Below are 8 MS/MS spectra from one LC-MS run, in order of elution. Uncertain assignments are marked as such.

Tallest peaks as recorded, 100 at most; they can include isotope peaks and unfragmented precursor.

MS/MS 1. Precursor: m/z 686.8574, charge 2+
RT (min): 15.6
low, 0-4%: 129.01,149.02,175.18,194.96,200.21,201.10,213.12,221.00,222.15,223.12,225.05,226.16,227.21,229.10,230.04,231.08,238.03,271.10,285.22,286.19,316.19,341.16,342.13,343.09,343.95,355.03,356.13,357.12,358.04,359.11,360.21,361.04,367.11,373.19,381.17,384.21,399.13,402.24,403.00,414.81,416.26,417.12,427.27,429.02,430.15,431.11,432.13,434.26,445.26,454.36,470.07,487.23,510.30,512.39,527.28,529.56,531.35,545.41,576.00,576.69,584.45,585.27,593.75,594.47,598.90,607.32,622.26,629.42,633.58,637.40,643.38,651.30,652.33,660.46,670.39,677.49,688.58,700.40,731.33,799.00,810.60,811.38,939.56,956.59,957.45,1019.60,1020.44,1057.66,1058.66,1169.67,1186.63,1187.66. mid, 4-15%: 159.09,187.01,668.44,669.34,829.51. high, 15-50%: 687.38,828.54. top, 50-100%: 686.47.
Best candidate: SVETQPAEEVRK - almost certain
Precursor mass error: +0.6 ppm; Bond coverage: 7 of 11
Annotation:
* 828.54 = y7
* 829.51 = y7 isotope
* 159.09 = a2
* 187.01 = b2
* 1186.63 = y10
* 1057.66 = y9
* 316.19 = b3
* 399.13 = b4-H2O
* 527.28 = b5-H2O
* 956.59 = y8
* 1058.66 = y9 isotope
* 285.22 = y2-H2O
* 402.24 = y3
* 545.41 = b5
* 1169.67 = y10-NH3
* 957.45 = y8 isotope
* 939.56 = y8-NH3
* 531.35 = y4
* 660.46 = y5
* 1187.66 = y10 isotope

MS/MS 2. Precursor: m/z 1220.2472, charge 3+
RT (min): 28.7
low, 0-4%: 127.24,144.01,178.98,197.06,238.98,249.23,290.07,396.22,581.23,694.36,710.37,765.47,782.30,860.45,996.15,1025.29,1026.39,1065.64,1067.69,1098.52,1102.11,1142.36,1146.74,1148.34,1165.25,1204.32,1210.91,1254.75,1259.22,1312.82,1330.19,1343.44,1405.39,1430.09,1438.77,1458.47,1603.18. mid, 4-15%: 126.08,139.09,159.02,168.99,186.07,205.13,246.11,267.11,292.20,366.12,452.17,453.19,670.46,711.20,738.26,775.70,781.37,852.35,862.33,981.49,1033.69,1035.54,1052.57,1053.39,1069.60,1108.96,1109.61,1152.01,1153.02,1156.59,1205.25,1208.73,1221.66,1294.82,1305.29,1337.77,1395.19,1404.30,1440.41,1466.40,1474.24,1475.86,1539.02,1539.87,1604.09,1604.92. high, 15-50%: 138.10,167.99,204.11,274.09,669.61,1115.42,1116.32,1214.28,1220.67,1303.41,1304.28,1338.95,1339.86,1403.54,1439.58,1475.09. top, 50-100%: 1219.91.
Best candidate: WQHEEAAEAPTLVEGSAEATPDHRNEELLAEAR selected as M+2 - highly likely
Bond coverage: 13 of 32
Annotation:
* 1303.41 = y24++
* 669.61 = y11++
* 1338.95 = y25++
* 1403.54 = y26++
* 1337.77 = y11
* 246.11 = y2
* 1052.57 = b9
* 1033.69 = y19++ or b28+++
* 452.17 = b3
* 775.70 = y13++
* 981.49 = b8
* 781.37 = b6
* 852.35 = b7
* 1539.02 = y29++
* 1053.39 = b9 isotope
* 1474.24 = y28++
* 1035.54 = b9-NH3
* 159.02 = immonium W
* 710.37 = b5
* 1603.18 = y30++
* 1204.32 = y22++
* 782.30 = b6 isotope
* 1254.75 = y23++
* 1438.77 = y27++
* 765.47 = y21+++
* 581.23 = b4

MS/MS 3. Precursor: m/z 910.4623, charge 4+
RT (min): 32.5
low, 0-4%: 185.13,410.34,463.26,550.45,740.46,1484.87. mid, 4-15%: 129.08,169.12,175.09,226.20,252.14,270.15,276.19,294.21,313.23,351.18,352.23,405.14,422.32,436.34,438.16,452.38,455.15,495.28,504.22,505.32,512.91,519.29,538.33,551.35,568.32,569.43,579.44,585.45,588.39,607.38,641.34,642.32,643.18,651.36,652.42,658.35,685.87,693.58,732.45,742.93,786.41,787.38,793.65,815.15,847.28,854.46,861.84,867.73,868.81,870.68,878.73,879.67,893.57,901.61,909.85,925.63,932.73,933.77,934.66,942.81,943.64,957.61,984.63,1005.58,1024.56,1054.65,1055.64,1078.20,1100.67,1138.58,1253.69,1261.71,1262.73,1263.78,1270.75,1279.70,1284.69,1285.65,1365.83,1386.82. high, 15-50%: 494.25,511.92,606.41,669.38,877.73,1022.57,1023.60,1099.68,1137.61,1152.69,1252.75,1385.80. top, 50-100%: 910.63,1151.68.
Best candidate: SPKPPVPPALDPSSNGSQQPATVTFDPANVHVETR selected as M+1 - highly likely; or SPKPPVPPALDPSSN[Deamidated]GSQQPATVTFDPANVHVETR - less likely
The extra dalton could be deamidation or an isotope peak.
Bond coverage: 21 of 34
Annotation (best match):
* 1022.57 = y9
* 877.73 = y16++
* 511.92 = y9++
* 606.41 = b6
* 1023.60 = y9 isotope
* 1099.68 = b11
* 1137.61 = y10
* 1385.80 = y12
* 1100.67 = b11 isotope
* 641.34 = y5
* 693.58 = y12++
* 607.38 = b6 isotope
* 1284.69 = y11
* 276.19 = y2
* 1386.82 = y12 isotope
* 1138.58 = y10 isotope
* 588.39 = b6-H2O
* 504.22 = y4
* 436.34 = b9++
* 984.63 = b10
* 854.46 = y7
* 925.63 = y8
* 352.23 = b7++
* 175.09 = y1
* 313.23 = b3
* 642.32 = y5 isotope
* 1285.65 = y11 isotope
* 685.87 = b14++
* 185.13 = b2
* 550.45 = b11++
* 463.26 = y8++
* 410.34 = b4
* 740.46 = y6

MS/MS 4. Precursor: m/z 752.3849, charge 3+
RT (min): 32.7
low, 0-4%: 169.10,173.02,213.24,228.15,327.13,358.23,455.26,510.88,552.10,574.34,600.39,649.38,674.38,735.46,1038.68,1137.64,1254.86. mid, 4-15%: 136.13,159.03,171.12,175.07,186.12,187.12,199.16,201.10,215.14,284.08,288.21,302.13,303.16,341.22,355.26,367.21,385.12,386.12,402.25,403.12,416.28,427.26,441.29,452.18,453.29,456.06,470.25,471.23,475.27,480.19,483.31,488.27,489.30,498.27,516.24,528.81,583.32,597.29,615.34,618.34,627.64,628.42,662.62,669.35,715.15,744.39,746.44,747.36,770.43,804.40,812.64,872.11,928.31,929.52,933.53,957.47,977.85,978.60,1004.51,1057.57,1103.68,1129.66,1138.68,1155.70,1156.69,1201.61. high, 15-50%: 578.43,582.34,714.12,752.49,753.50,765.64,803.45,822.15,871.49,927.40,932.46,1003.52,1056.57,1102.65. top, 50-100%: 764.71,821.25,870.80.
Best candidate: EGDTLVLTCAVTGNPRPN[Deamidated]QIR - highly likely; or EGDTLVLTCAVTGNPRPNQ[Deamidated]IR - less likely
Localization is not certain.
Precursor mass error: -2.1 ppm; Bond coverage: 13 of 20
Annotation (best match):
* 821.25 = y15++
* 870.80 = y16++
* 764.71 = y14++
* 1003.52 = b10
* 714.12 = y13++
* 932.46 = b9
* 927.40 = y17++
* 1102.65 = b11
* 1004.51 = b10 isotope
* 385.12 = b4-H2O
* 498.27 = b5-H2O or y8++
* 175.07 = y1
* 662.62 = y12++
* 416.28 = y3
* 187.12 = b2
* 933.53 = b9 isotope
* 516.24 = b5
* 284.08 = b3-H2O
* 403.12 = b4
* 1103.68 = b11 isotope
* 288.21 = y2
* 597.29 = b6-H2O
* 615.34 = b6
* 302.13 = b3
* 169.10 = b2-H2O

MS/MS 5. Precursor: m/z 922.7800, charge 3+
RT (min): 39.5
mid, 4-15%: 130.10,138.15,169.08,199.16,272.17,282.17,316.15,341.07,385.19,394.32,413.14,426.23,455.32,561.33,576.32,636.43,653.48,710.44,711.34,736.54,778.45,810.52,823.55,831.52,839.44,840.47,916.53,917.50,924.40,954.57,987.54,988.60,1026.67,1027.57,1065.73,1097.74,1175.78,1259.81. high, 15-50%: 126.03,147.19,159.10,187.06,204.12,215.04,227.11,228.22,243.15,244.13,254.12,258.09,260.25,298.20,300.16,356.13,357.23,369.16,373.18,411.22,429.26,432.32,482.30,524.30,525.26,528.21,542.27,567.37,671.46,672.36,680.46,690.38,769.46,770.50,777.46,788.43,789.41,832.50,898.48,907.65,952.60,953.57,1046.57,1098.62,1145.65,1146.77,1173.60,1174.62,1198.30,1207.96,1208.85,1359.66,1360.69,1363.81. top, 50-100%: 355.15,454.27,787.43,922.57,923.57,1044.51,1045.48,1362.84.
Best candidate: ELGELEPAIPEQVWEGAEPEEGDLK selected as M+2 - almost certain
Bond coverage: 16 of 24
Annotation:
* 787.43 = y7
* 1044.51 = y10
* 159.10 = immonium W
* 952.60 = b9
* 788.43 = y7 isotope
* 1359.66 = y12
* 411.22 = b4-H2O
* 1173.60 = y11
* 1360.69 = y12 isotope
* 1174.62 = y11 isotope
* 671.46 = b6 or y12-H2O++
* 300.16 = b3
* 357.23 = y3-H2O
* 243.15 = b2
* 769.46 = y7-H2O
* 260.25 = y2
* 680.46 = y12++
* 429.26 = b4
* 542.27 = b5
* 524.30 = b5-H2O
* 432.32 = y4
* 690.38 = y6
* 147.19 = y1
* 839.44 = b8
* 130.10 = y1-NH3
* 561.33 = y5
* 394.32 = y7++
* 282.17 = b3-H2O
* 987.54 = y9
* 272.17 = a3

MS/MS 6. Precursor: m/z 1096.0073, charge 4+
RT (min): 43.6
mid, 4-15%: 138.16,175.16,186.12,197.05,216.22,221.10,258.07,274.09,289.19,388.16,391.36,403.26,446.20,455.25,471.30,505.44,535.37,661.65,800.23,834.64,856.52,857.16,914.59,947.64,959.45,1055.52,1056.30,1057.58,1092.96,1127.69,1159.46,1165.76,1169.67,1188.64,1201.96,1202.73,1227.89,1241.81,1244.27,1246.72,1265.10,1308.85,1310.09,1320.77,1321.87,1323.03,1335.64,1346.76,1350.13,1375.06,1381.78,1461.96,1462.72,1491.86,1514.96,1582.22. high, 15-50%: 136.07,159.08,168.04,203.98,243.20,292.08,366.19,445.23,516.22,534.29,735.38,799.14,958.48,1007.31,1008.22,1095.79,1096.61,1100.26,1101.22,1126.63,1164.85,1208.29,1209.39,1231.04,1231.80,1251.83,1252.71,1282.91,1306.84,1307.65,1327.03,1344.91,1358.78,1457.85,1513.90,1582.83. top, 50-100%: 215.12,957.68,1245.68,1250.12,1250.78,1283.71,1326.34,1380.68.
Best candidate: EIYGAVGSQVTLHCSFWSSEWVSDDISFTWRYQ[Deamidated]PEGGR - about even; or EIYGAVGSQVTLHCSFWSSEWVSDDISFTWRYQPEGGR selected as M+1 - less likely
Annotation (best match):
* 1250.78 = y10
* 1380.68 = y36+++ or y11-NH3
* 215.12 = a2
* 1326.34 = y35+++ or b24-H2O++
* 1251.83 = y10 isotope
* 1208.29 = y20++
* 1126.63 = y28+++
* 136.07 = immonium Y
* 445.23 = b4-H2O
* 243.20 = b2
* 159.08 = immonium W
* 516.22 = b5-H2O
* 534.29 = b5
* 1513.90 = y25++
* 1055.52 = y26+++
* 1582.22 = y26++
* 388.16 = b3-H2O
* 175.16 = y1
* 535.37 = b5 isotope
* 857.16 = y14++
* 289.19 = y3
* 446.20 = b4-H2O isotope
* 914.59 = y15++

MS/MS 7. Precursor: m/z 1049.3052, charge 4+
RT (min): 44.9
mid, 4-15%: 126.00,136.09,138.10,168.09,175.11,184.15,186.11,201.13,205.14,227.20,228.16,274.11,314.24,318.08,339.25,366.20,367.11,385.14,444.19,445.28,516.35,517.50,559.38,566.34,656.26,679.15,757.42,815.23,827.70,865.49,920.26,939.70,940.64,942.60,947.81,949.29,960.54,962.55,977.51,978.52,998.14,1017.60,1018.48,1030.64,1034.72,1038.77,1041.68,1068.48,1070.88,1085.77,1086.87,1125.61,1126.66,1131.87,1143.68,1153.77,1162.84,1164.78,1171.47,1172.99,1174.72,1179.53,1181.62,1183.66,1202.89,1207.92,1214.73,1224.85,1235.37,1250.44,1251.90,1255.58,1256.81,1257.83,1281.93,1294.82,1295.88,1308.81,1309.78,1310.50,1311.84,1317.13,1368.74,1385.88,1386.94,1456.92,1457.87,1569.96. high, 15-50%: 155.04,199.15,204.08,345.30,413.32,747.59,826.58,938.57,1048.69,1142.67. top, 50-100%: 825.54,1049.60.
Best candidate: LISMAYGQIGM[Oxidation]IQALGGFFSYFVILAENGFLPGNLVGIR selected as M+1 - highly likely
Bond coverage: 16 of 38
Annotation:
* 825.54 = y8
* 826.58 = y8 isotope
* 1142.67 = y11
* 747.59 = b14++
* 413.32 = y8++
* 938.57 = y9
* 199.15 = a2
* 345.30 = y3
* 175.11 = y1
* 1456.92 = y14
* 1181.62 = b11
* 227.20 = b2
* 1385.88 = y13
* 314.24 = b3
* 1085.77 = y10
* 1143.68 = y11 isotope
* 939.70 = y9 isotope
* 516.35 = b5
* 1368.74 = y13-NH3
* 1386.94 = y13 isotope
* 136.09 = immonium Y
* 977.51 = b9
* 445.28 = b4
* 1457.87 = y14 isotope
* 1086.87 = y10 isotope
* 1569.96 = y15
* 960.54 = b9-NH3
* 1017.60 = b10-NH3

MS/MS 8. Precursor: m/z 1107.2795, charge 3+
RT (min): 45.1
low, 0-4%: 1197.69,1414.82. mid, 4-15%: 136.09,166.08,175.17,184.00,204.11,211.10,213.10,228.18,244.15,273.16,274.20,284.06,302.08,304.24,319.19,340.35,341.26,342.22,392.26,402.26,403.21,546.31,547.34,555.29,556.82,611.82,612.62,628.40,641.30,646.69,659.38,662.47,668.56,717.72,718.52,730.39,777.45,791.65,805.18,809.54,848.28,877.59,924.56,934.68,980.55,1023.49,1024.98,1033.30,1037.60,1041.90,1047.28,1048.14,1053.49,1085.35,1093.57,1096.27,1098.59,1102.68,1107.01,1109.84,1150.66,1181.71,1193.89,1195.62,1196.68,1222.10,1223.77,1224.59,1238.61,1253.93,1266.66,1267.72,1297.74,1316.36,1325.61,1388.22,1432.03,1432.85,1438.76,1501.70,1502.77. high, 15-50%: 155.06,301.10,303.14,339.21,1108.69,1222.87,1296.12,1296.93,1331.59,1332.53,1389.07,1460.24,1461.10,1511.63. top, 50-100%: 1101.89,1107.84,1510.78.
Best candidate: NILGHAVYQLLIVFLLVFAGDTLFDIDSGR - almost certain
Precursor mass error: +4.5 ppm; Bond coverage: 15 of 29
Annotation:
* 1222.87 = b11
* 1223.77 = b11 isotope
* 791.65 = b14++
* 668.56 = b12++
* 1195.62 = y11
* 611.82 = b11++
* 341.26 = b3
* 175.17 = y1
* 1501.70 = b27++
* 1196.68 = y11 isotope
* 547.34 = y5
* 555.29 = b10++
* 1266.66 = y12
* 319.19 = y3
* 136.09 = immonium Y
* 848.28 = b15++
* 211.10 = b2-NH3
* 228.18 = b2
* 1267.72 = y12 isotope
* 1023.49 = y9
* 809.54 = y7
* 662.47 = y6
* 546.31 = b10-H2O++

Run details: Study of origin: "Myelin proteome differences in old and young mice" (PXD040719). Material from Mus musculus was analysed. Experimental condition: strain: C57BL/6J; material: sciatic nerve myelin fraction (pooled nerves); extract: myelin isolated by sucrose gradient ultracentrifugation. Proteins were subjected to digestion with trypsin. Instrument: Orbitrap Fusion Lumos, HCD. Fragments were measured at unit resolution, so match them within 0.5 m/z.